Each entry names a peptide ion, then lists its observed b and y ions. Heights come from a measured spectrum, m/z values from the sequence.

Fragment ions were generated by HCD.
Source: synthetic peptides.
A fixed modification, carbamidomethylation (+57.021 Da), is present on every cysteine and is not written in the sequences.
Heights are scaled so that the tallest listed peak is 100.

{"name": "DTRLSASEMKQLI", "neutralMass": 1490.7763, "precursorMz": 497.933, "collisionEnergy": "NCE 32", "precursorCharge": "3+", "msms": {"132.102": [100, "y1"], "217.082": [14, "b2"], "245.186": [11, "y2"], "287.153": [5, "b5++"], "316.694": [2, "y5++"], "322.672": [3, "b6++"], "366.188": [4, "b7++"], "373.183": [11, "b3"], "373.245": [5, "y3"], "460.250": [8, "y8++"], "486.267": [9, "b4"], "501.340": [14, "y4"], "503.766": [7, "y9++"], "560.277": [2, "b10++"], "573.299": [25, "b5"], "624.306": [53, "b11++"], "632.380": [19, "y5"], "644.336": [38, "b6"], "680.848": [30, "b12++"], "731.368": [15, "b7"], "761.423": [4, "y6"], "848.455": [4, "y7"], "860.411": [25, "b8"], "991.451": [21, "b9"], "1119.546": [13, "b10"]}}

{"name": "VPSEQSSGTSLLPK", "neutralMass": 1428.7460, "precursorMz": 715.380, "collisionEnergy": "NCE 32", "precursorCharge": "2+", "msms": {"147.113": [10, "y1"], "197.128": [10, "b2"], "244.166": [100, "y2"], "284.160": [4, "b3"], "357.250": [11, "y3"], "413.203": [6, "b4"], "470.334": [2, "y4"], "541.262": [6, "b5"], "557.366": [3, "y5"], "665.846": [69, "y13++"], "802.467": [11, "y8"], "889.499": [22, "y9"], "960.427": [3, "b10"], "1017.557": [10, "y10"], "1073.511": [8, "b11"], "1146.600": [9, "y11"], "1186.595": [6, "b12"], "1233.632": [26, "y12"], "1330.685": [4, "y13"]}}

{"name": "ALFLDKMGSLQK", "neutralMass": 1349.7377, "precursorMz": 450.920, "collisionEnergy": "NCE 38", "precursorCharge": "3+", "msms": {"147.113": [90, "y1"], "185.128": [58, "b2"], "275.171": [35, "y2"], "332.197": [10, "b3"], "388.255": [17, "y3"], "396.226": [20, "y7++"], "453.739": [11, "y8++"], "475.287": [18, "y4"], "510.281": [7, "y9++"], "532.309": [76, "y5"], "583.816": [6, "y10++"], "663.349": [100, "y6"], "791.444": [40, "y7"], "906.471": [66, "y8"], "1019.555": [15, "y9"]}}

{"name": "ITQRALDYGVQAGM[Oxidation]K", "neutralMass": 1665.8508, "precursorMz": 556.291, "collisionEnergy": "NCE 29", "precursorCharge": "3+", "msms": {"147.113": [8, "y1"], "211.607": [1, "y4++"], "215.139": [17, "b2"], "250.153": [1, "b4++"], "275.636": [7, "y5++"], "285.672": [3, "b5++"], "294.148": [5, "y2"], "325.171": [6, "y6++"], "342.214": [2, "b6++"], "351.170": [23, "y3"], "353.681": [2, "y7++"], "399.727": [15, "b7++"], "422.207": [43, "y4"], "435.213": [9, "y8++"], "481.259": [3, "b8++"], "499.299": [5, "b4"], "509.769": [13, "b9++"], "550.265": [64, "y5"], "559.304": [4, "b10++"], "570.336": [16, "b5"], "623.333": [2, "b11++"], "649.334": [21, "y6"], "658.852": [2, "b12++"], "662.838": [7, "y12++"], "683.420": [13, "b6"], "687.362": [1, "b13++"], "706.355": [57, "y7"], "726.867": [54, "y13++"], "760.880": [1, "b14++"], "777.391": [100, "y14++"], "798.447": [76, "b7"], "869.419": [17, "y8"], "961.510": [16, "b8"], "984.445": [12, "y9"], "1018.532": [70, "b9"], "1097.530": [1, "y10"], "1117.600": [15, "b10"]}}

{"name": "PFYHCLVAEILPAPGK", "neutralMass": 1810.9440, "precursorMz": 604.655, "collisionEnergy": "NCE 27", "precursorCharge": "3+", "msms": {"147.113": [11, "y1"], "235.142": [10, "y5++"], "301.187": [54, "y3"], "353.144": [14, "b5++"], "372.224": [8, "y4"], "409.686": [36, "b6++"], "459.221": [28, "b7++"], "469.277": [100, "y5"], "494.739": [22, "b8++"], "545.251": [7, "b4"], "559.260": [87, "b9++"], "582.361": [33, "y6"], "615.802": [17, "b10++"], "695.445": [18, "y7"], "818.365": [15, "b6"], "824.488": [16, "y8"], "895.525": [33, "y9"], "917.434": [15, "b7"], "988.471": [11, "b8"], "994.593": [5, "y10"], "1117.514": [34, "b9"], "1230.598": [9, "b10"]}}

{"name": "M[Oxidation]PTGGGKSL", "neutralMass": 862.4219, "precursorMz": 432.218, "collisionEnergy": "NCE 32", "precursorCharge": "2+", "msms": {"132.102": [51, "y1"], "219.134": [100, "y2"], "245.095": [93, "b2"], "323.155": [3, "b7++"], "346.143": [10, "b3"], "347.229": [18, "y3"], "358.701": [51, "y8++"], "366.671": [14, "b8++"], "404.250": [20, "y4"], "460.186": [5, "b5"], "461.272": [38, "y5"], "517.208": [8, "b6"], "518.293": [73, "y6"], "619.341": [66, "y7"], "645.302": [7, "b7"], "716.394": [45, "y8"], "732.334": [4, "b8"]}}

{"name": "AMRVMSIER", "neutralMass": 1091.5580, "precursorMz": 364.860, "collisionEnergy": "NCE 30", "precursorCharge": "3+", "msms": {"175.119": [87, "y1"], "180.097": [4, "b3++"], "203.085": [2, "b2"], "209.126": [2, "y3++"], "229.631": [1, "b4++"], "304.162": [50, "y2"], "359.186": [48, "b3"], "417.246": [29, "y3"], "445.747": [37, "y7++"], "458.254": [29, "b4"], "504.278": [100, "y4"], "511.268": [81, "y8++"], "589.295": [12, "b5"], "635.318": [17, "y5"], "676.327": [13, "b6"], "734.387": [10, "y6"]}}

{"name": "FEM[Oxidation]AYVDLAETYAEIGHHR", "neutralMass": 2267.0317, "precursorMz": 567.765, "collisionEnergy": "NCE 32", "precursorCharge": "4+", "msms": {"175.119": [33, "y1"], "225.122": [4, "y3++"], "277.118": [8, "b2"], "310.175": [9, "y5++"], "312.178": [23, "y2"], "374.696": [8, "y6++"], "410.215": [32, "y7++"], "424.154": [23, "b3"], "449.237": [14, "y3"], "491.746": [45, "y8++"], "495.191": [39, "b4"], "506.258": [63, "y4"], "542.270": [66, "y9++"], "606.791": [71, "y10++"], "619.342": [37, "y5"], "642.310": [100, "y11++"], "658.254": [51, "b5"], "698.852": [20, "y12++"], "748.385": [37, "y6"], "756.365": [30, "y13++"], "757.323": [19, "b6"], "819.422": [39, "y7"], "872.349": [43, "b7"], "982.485": [16, "y8"], "985.434": [5, "b8"], "1083.533": [8, "y9"]}}

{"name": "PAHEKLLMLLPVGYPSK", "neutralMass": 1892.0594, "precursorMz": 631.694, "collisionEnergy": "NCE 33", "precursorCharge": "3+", "msms": {"147.113": [10, "y1"], "169.097": [3, "b2"], "234.145": [8, "y2"], "306.156": [6, "b3"], "331.198": [70, "y3"], "338.692": [2, "b6++"], "374.205": [34, "y7++"], "395.235": [8, "b7++"], "430.747": [2, "y8++"], "435.199": [10, "b4"], "460.755": [18, "b8++"], "494.261": [8, "y4"], "517.297": [17, "b9++"], "551.282": [29, "y5"], "563.294": [5, "b5"], "573.839": [1, "b10++"], "650.351": [16, "y6"], "676.378": [14, "b6"], "747.404": [100, "y7"], "789.462": [20, "b7"], "860.488": [13, "y8"], "920.502": [13, "b8"], "973.572": [4, "y9"], "1033.586": [20, "b9"], "1104.612": [2, "y10"], "1146.670": [6, "b10"]}}

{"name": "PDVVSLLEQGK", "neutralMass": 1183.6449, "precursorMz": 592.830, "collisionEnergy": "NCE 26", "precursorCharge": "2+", "msms": {"147.113": [41, "y1"], "204.134": [19, "y2"], "213.087": [75, "b2"], "312.155": [91, "b3"], "332.193": [14, "y3"], "344.205": [7, "y6++"], "411.224": [35, "b4"], "461.235": [14, "y4"], "498.256": [14, "b5"], "574.320": [47, "y5"], "611.340": [20, "b6"], "687.404": [36, "y6"], "774.436": [100, "y7"], "873.504": [51, "y8"], "972.572": [26, "y9"], "1087.599": [17, "y10"]}}